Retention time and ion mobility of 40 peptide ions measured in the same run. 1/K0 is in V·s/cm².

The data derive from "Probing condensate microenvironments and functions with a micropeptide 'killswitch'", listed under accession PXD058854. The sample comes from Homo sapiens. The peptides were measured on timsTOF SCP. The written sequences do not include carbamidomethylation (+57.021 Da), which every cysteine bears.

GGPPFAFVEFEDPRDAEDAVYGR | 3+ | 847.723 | 50.6 min | 0.975
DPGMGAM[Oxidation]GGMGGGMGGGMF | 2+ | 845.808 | 43.8 min | 1.050
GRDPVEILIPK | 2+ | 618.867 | 37.2 min | 0.948
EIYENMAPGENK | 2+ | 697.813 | 21.4 min | 0.976
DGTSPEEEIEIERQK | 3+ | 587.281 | 24.2 min | 0.854
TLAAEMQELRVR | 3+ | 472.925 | 34.8 min | 0.790
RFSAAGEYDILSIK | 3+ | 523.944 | 39.4 min | 0.837
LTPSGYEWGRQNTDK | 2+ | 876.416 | 22.5 min | 1.141
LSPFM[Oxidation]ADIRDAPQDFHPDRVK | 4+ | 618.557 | 35.3 min | 0.909
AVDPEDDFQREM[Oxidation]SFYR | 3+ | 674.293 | 40.2 min | 0.881
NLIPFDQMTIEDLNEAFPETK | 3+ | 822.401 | 60.2 min | 0.945
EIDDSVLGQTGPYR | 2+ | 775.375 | 32.3 min | 1.026
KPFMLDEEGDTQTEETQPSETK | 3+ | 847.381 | 26.8 min | 0.957
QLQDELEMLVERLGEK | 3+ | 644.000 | 58.7 min | 0.900
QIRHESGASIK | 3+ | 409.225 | 10.8 min | 0.764
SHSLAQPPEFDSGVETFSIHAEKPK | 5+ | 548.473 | 35.7 min | 0.850
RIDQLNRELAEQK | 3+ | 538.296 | 19.8 min | 0.841
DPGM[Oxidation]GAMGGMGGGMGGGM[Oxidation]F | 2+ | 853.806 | 38.3 min | 1.064
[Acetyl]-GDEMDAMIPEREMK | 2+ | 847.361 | 36.9 min | 1.078
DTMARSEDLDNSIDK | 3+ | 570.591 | 20.7 min | 0.807
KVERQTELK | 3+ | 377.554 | 10.7 min | 0.710
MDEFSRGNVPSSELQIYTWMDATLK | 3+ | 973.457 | 55.9 min | 1.010
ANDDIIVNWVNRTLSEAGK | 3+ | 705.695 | 56.0 min | 0.899
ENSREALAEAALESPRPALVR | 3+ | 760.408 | 35.3 min | 1.044
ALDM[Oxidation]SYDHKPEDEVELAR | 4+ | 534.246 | 29.4 min | 0.825
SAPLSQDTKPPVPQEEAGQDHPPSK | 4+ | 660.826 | 21.6 min | 0.937
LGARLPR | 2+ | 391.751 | 13.4 min | 0.800
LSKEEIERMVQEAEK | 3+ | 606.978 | 37.6 min | 0.884
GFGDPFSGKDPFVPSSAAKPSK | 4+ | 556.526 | 38.8 min | 0.849
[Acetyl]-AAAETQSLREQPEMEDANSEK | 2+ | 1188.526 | 27.0 min | 1.336
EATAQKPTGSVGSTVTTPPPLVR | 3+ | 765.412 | 30.4 min | 0.949
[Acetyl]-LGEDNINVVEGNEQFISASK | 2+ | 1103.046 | 42.3 min | 1.234
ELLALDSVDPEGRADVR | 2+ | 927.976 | 38.6 min | 1.172
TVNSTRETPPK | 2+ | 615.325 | 11.0 min | 0.926
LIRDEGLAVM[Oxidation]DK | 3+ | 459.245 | 28.2 min | 0.731
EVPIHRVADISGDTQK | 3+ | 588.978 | 22.1 min | 0.850
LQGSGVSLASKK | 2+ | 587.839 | 14.9 min | 0.946
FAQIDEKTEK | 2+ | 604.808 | 14.7 min | 0.957
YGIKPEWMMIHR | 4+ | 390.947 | 35.8 min | 0.728
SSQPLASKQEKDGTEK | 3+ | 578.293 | 10.8 min | 0.875